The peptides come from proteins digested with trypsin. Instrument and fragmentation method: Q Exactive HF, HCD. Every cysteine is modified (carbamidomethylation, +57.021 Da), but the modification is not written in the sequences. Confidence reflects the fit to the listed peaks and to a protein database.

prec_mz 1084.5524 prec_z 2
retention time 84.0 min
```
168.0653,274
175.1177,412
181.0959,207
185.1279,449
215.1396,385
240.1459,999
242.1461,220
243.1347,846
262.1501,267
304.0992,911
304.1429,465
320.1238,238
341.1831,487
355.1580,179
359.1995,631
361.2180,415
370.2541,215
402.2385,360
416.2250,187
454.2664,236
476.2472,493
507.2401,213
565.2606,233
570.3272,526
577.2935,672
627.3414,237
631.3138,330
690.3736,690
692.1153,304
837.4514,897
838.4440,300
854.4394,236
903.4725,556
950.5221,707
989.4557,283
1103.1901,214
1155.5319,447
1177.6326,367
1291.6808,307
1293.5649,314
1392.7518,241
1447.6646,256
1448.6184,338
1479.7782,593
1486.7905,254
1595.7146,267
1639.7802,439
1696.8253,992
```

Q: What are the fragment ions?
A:
m/z 175.1177: y1
m/z 185.1279: b2
m/z 215.1396: int LT
m/z 262.1501: y2
m/z 341.1831: b4-H2O
m/z 359.1995: b4
m/z 361.2180: y3
m/z 454.2664: b5-H2O
m/z 476.2472: y4
m/z 577.2935: y5
m/z 690.3736: y6
m/z 837.4514: y7
m/z 950.5221: y8
m/z 1291.6808: y11
m/z 1392.7518: y12
m/z 1479.7782: y13
m/z 1639.7802: y14
m/z 1696.8253: y15

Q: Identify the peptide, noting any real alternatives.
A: IASSIGCSTNNILFLTDVSR, 99%

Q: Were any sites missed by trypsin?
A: No missed sites.

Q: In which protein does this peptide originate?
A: Enolase-phosphatase E1 (ENOPH1, Q0VD27), residues 196 to 215.

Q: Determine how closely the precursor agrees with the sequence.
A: The m/z should be 1084.5544 in theory, so the error is -1.9 ppm.